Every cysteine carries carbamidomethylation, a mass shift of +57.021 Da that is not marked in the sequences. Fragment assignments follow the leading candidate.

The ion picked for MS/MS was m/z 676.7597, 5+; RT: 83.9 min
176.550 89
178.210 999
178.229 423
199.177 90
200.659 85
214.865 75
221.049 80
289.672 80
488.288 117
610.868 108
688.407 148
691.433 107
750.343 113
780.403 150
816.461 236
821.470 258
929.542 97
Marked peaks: 488.288 -> y3 | 688.407 -> y5 | 816.461 -> y6 | 821.470 -> b7 | 929.542 -> y7
Ranking:
* LVHILNMVTGTIHTYPVTEDESLQSLK[GG]AR	60%
Observed mass: 3378.762 Da

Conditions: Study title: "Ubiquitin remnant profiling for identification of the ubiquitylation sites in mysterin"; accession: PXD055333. Species of origin: Homo sapiens. Sample conditions: strain: HEK293T; material: cells; genotype: mysterin RZ finger mutant (H4509A) overexpression; extract: K-ε-GG ubiquitin remnant peptide enrichment. The peptides result from digestion with trypsin. Peptides were fragmented with HCD and the spectra were recorded on Orbitrap Fusion Lumos.